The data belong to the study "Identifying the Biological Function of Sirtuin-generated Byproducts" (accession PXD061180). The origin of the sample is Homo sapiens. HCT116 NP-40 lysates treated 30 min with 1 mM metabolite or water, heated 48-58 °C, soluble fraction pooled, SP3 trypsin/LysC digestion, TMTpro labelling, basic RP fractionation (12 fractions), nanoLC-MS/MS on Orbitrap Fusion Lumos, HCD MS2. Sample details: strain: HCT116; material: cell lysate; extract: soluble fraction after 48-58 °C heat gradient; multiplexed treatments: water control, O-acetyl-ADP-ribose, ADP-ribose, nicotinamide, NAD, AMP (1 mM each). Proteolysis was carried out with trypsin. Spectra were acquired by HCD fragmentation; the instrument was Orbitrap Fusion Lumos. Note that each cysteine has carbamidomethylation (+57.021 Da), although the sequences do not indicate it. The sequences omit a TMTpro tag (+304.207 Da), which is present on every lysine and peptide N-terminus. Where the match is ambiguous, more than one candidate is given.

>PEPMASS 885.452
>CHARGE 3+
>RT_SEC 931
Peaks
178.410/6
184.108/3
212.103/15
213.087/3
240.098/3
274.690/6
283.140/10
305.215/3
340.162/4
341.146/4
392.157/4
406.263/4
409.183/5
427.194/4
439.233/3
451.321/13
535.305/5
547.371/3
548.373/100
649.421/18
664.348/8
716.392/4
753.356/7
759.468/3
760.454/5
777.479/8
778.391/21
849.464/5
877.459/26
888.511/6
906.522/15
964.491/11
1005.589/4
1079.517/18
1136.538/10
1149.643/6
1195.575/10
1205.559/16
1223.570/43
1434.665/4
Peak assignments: {"y1+": 451.321, "y2+": 548.373, "y2++": 274.690, "y3+": 649.421, "y4+": 777.479, "y5+": 906.522, "y6+": 1005.589, "y8+": 1149.643, "y11++": 716.392, "b1+": 406.263, "b2+": 535.305, "b3+": 664.348, "b4+": 778.391, "b5+": 877.459, "b6+": 964.491, "b7+": 1079.517, "b8+": 1136.538, "b9+": 1223.570, "b11+": 1434.665, "y4-H2O+": 759.468, "y4-NH3+": 760.454, "y5-H2O+": 888.511, "b9-H2O+": 1205.559, "a5+": 849.464, "a9+": 1195.575, "int(PN-CO)": 184.108, "int(PN)": 212.103, "int(PNA)": 283.140, "int(PNAG)": 340.162, "int(PNAGS)": 427.194, "intact tag": 305.215}
Likeliest peptide: TEENVSDGSPNAGSVEQTPK, probability 99%
Modifications: only the fixed ones | Chemical formula: C98[13C]14H182N26[15N]4O43 | Bonds covered: 17 of 19 | Protein match: Cyclin-dependent kinase inhibitor 1B (CDKN1B, P46527) | Residues: 170-189 | Order taken from the database: P10-N11, G13-S14